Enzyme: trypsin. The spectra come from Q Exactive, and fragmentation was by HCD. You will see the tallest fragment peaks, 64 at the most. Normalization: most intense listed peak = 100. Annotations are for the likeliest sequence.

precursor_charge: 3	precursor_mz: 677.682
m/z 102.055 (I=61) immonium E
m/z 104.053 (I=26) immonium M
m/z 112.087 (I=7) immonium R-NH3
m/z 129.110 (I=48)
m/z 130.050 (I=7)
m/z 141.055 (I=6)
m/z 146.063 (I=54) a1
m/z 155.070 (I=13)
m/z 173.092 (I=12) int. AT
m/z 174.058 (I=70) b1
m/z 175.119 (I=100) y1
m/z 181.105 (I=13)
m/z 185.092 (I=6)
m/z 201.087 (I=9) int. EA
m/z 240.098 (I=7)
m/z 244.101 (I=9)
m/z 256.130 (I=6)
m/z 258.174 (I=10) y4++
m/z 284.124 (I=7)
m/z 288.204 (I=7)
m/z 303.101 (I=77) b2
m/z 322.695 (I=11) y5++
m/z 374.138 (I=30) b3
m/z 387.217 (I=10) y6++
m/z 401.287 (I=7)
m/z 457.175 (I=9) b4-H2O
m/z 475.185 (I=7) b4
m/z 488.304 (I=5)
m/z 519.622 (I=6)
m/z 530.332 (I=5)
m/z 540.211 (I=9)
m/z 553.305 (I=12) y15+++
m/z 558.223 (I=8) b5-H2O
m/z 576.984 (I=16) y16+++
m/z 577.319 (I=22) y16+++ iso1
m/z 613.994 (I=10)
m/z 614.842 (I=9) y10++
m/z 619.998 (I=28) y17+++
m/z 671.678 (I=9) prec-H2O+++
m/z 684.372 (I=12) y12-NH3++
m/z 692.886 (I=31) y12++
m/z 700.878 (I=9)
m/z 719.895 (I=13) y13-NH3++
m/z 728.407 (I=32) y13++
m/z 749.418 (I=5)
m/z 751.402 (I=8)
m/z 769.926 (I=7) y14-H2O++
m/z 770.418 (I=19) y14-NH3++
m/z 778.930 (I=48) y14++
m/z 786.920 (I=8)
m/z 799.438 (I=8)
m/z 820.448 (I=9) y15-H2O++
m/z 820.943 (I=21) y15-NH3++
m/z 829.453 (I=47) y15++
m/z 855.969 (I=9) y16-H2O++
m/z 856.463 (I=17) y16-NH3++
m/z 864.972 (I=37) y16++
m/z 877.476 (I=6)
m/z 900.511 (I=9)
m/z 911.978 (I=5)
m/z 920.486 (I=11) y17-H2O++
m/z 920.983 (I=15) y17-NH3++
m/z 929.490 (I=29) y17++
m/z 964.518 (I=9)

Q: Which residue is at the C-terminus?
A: The residue is arginine (R).

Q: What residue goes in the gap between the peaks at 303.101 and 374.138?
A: The gap amounts to 71.037; the matching residue is alanine (A) at residue mass 71.037.

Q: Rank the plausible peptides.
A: [+42.0106]-MEATTAGVGRLEEEALRR
Confidence: 99%